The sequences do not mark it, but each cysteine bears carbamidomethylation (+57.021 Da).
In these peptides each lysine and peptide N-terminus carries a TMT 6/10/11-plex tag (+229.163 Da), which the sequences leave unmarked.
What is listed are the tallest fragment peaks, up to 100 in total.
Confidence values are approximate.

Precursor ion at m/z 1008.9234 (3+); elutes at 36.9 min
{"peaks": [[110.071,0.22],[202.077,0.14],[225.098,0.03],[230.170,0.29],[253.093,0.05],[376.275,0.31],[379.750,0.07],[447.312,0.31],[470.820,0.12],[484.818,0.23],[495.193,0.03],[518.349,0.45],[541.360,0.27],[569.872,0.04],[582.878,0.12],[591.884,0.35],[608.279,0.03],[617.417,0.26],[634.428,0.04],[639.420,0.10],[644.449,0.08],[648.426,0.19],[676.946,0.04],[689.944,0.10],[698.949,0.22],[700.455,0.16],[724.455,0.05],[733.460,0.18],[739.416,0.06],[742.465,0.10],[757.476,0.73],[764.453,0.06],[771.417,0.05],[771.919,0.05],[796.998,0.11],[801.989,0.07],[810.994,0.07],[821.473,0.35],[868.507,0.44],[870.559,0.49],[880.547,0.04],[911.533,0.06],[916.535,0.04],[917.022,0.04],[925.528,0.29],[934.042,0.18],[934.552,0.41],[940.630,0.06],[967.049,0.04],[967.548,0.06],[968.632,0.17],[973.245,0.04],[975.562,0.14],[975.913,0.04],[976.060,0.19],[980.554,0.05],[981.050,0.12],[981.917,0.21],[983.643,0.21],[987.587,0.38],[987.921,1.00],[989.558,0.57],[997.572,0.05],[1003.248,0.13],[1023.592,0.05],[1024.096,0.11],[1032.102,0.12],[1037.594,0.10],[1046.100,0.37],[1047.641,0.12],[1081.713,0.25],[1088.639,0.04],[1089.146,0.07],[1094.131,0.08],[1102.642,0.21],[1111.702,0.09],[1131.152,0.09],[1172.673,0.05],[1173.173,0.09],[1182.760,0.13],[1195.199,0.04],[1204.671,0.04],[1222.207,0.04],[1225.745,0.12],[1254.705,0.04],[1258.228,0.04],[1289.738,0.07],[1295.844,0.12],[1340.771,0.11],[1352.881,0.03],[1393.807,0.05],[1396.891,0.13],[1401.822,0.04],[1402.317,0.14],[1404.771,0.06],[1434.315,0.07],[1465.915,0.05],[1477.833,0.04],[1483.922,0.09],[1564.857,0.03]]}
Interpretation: GKNPIITLTSHDNQLLGM(ox)VAAK
Posterior probability: 99%
Precursor error: +2.4 ppm
Matched intensity: 82%
Backbone bonds with an ion: 19 of 21
Measured neutral mass: 3023.748 Da
Order not shown by the fragments: G1-K2, P4-I5
Matched peaks: 110.071 = imm(H) | 225.098 = int. SH | 230.170 = cleaved tag | 253.093 = int. HD | 376.275 = y1 | 379.750 = b3^2 | 447.312 = y2 | 484.818 = b5^2 | 495.193 = int. HDNQ | 518.349 = y3 | 541.360 = b6^2 | 582.878 = b7-H2O^2 | 591.884 = b7^2 | 617.417 = y4 | 639.420 = b8-H2O^2 | 644.449 = b2 | 648.426 = b8^2 | 689.944 = b9-H2O^2 | 698.949 = b9^2 | 700.455 = y5-CH4SO | 733.460 = b10-H2O^2 | 739.416 = y12-CH4SO^2 | 742.465 = b10^2 | 757.476 = y6-CH4SO | 764.453 = y5 | 771.417 = y12^2 | 771.919 = y12^2 iso1 | 801.989 = b11-H2O^2 | 810.994 = b11^2 | 821.473 = y6 | 868.507 = b12^2 | 870.559 = y7-CH4SO | 917.022 = b13-NH3^2 | 925.528 = b13^2 | 934.552 = y7 | 940.630 = a5 | 968.632 = b5 | 980.554 = b14-H2O^2 | 981.050 = b14-NH3^2 | 983.643 = y8-CH4SO | 987.587 = parent-CH4SO^3 | 987.921 = parent-CH4SO^3 iso1 | 989.558 = b14^2 | 1003.248 = parent-NH3^3 | 1037.594 = b15-NH3^2 | 1046.100 = b15^2 | 1047.641 = y8 | 1081.713 = b6 | 1094.131 = b16-NH3^2 | 1102.642 = b16^2 | 1111.702 = y9-CH4SO | 1131.152 = b17^2 | 1182.760 = b7 | 1204.671 = b18^2 | 1225.745 = y10-CH4SO | 1289.738 = y10 | 1295.844 = b8 | 1340.771 = y11-CH4SO | 1396.891 = b9 | 1404.771 = y11 | 1465.915 = b10-H2O | 1477.833 = y12-CH4SO | 1483.922 = b10 | 1564.857 = y13-CH4SO

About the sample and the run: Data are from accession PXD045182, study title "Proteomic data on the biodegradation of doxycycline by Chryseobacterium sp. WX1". The material is from Chryseobacterium sp. P567. The peptides come from proteins digested with trypsin. Spectra from Orbitrap Exploris 480, fragmentation method HCD.